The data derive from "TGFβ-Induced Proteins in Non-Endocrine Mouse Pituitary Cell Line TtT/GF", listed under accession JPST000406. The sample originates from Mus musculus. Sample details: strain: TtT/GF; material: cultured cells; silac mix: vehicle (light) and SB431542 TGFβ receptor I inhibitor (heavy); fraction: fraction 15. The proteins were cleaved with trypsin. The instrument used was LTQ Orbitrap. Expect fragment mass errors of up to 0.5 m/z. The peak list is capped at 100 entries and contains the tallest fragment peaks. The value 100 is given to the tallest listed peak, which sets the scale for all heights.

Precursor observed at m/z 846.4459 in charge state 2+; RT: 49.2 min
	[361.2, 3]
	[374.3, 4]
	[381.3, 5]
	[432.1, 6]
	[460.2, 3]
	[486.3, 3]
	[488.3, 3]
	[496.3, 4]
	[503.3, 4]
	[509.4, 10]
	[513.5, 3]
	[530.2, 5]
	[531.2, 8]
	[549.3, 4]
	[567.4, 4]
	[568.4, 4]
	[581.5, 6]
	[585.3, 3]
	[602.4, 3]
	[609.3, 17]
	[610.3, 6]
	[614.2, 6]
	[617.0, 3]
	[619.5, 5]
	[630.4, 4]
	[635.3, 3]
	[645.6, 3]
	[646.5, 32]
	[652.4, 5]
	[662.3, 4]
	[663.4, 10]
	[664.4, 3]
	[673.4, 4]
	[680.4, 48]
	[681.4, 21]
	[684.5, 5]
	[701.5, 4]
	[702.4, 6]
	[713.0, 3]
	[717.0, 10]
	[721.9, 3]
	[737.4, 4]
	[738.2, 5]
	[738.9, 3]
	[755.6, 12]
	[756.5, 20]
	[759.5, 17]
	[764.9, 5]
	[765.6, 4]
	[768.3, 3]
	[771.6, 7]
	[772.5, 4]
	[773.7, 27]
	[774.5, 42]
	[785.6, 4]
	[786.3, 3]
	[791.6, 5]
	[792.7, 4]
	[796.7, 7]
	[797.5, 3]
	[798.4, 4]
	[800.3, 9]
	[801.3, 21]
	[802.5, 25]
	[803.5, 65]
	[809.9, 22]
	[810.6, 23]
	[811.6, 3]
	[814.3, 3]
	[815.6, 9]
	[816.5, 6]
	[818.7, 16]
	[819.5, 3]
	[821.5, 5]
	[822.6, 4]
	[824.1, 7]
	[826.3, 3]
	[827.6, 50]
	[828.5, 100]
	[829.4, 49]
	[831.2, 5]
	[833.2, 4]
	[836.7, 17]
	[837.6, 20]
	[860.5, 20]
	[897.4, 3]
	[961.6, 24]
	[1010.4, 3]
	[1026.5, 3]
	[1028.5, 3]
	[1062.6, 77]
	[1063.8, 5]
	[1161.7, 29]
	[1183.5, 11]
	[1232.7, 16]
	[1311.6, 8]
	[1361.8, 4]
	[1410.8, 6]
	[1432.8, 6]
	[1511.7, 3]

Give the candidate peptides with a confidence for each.
VC(cam)AEAVTTTLHQVTR(+6)
Confidence in the match: near certain

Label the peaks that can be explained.
381.3 -> y3, 432.1 -> a4, 460.2 -> b4, 503.3 -> a5, 509.4 -> y4, 531.2 -> b5, 602.4 -> a6, 630.4 -> b6, 646.5 -> y5, 717.0 -> y13 2+, 756.5 -> b14 2+, 759.5 -> y6, 837.6 -> parent-H2O 2+, 860.5 -> y7, 961.6 -> y8, 1028.5 -> b10-H2O, 1062.6 -> y9, 1161.7 -> y10, 1183.5 -> b11, 1232.7 -> y11, 1311.6 -> b12, 1361.8 -> y12, 1410.8 -> b13, 1432.8 -> y13, 1511.7 -> b14

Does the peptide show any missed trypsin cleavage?
No missed cleavages.

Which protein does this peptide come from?
Anaphase-promoting complex subunit 2 (Anapc2, Q8BZQ7), residues 271 to 285.

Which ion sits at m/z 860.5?
The peak at m/z 860.5 comes from y7, that is, the last 7 residues (TLHQVTR), charge 1+.